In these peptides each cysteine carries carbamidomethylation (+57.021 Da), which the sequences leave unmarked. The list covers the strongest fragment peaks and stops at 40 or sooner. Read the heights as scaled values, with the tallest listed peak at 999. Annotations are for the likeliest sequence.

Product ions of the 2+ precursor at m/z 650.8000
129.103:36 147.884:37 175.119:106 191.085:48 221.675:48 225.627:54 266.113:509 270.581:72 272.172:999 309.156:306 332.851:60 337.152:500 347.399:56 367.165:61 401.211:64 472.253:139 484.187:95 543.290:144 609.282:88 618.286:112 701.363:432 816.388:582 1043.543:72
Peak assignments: 175.119 (y1+ +R), 272.172 (y2+ +P), 401.211 (y3+ +E), 472.253 (y4+ +A), 543.290 (y5+ +A), 701.363 (y7+ +GT), 816.388 (y8+ +D), 266.113 (b3-NH3+), 337.152 (b4-NH3+)
Candidate: QGPAMDGTAAEPR
Match confidence: confident, 99%
Also possible: none in contention
PTMs: none | Molecular formula: C52H85N17O20S | Theoretical neutral mass: 1299.5877 Da | Precursor mass error: -1.8 ppm | Neutral mass: 1299.585 Da | Stretches of unproven order: Q1-M5, G7-T8

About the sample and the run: Species of origin: Homo sapiens. Digested with trypsin. Note that fragmentation was by HCD.